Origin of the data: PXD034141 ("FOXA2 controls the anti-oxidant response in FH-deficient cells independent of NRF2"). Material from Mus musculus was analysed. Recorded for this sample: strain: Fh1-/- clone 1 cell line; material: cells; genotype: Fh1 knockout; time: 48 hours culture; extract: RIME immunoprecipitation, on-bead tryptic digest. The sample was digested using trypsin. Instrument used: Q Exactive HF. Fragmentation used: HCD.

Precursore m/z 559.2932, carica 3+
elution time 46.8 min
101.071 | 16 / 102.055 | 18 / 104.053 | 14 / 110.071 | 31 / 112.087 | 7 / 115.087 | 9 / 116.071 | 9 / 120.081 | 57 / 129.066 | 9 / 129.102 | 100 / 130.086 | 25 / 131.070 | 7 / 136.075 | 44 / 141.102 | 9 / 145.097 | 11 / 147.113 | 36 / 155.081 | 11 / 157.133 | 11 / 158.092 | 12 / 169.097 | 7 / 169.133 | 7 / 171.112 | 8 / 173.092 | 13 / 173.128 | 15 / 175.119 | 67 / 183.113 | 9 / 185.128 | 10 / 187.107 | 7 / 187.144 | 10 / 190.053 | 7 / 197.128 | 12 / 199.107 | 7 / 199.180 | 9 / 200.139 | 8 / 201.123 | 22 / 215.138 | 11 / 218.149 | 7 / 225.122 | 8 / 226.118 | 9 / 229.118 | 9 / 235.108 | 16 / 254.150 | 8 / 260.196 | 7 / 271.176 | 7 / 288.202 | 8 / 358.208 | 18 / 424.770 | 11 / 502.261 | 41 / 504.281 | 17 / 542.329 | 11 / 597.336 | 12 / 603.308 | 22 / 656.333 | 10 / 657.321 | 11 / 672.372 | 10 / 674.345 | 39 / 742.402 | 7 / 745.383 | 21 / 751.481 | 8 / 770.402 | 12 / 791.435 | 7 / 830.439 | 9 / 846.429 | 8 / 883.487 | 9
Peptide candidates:
- DFKLPASATAATPTER - high, 99%
Mods: none; Calculated mass: 1674.8577 Da; Precursor mass error: +0.0 ppm; Explained intensity: 35%; Bonds covered: 8 of 15; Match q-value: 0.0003; Taxon: Mus musculus
Identified fragments:
175.119,y_1
120.081,Imm-F
502.261,y_4
674.345,y_6
603.308,y_5
745.383,y_7
102.055,Imm-E
504.281,b_4
235.108,a_2
158.092,y_1-NH3
657.321,y_6-NH3
672.372,b_6
656.333,y_6-H2O
830.439,b_8
846.429,y_8
112.087,Imm-R-NH3